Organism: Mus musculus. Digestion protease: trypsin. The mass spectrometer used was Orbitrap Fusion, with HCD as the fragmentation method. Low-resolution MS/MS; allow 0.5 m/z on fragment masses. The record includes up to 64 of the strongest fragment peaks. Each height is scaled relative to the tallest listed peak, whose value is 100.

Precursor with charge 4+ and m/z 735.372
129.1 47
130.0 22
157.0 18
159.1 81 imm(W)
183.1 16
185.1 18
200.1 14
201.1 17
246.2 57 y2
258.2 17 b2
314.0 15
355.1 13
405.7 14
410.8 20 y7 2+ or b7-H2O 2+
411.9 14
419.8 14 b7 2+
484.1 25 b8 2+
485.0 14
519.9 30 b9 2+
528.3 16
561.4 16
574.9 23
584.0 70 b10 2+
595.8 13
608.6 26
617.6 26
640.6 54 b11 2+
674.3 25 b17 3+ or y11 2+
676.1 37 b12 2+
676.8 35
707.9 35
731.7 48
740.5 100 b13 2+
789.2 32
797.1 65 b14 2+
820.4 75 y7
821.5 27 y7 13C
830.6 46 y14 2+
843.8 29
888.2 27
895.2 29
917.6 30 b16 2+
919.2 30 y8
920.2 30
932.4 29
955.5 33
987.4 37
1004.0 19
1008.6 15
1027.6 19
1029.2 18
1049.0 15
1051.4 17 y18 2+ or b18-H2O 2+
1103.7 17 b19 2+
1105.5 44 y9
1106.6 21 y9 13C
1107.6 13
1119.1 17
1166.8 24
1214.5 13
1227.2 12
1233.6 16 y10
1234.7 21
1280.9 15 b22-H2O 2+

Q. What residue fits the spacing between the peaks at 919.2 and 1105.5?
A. With a residue mass of 186.1, tryptophan (W) matches the gap of 186.3.

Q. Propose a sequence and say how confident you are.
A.
#1 KESVAHWEAQIAEIIQWVSDEKDAR (very high, 99%)

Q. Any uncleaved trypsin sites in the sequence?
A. Cleavage did not occur after K1 and K22; the total is 2.

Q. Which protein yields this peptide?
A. Serine/threonine-protein kinase MRCK beta (Cdc42bpb, Q7TT50), residues 808 to 832.

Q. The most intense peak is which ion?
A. m/z 740.5 corresponds to b13 2+, i.e. the first 13 residues (KESVAHWEAQIAE), charge 2+.

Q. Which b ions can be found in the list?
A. b2, b7, b8, b9, b10, b11, b12, b13, b14, b16 and b19.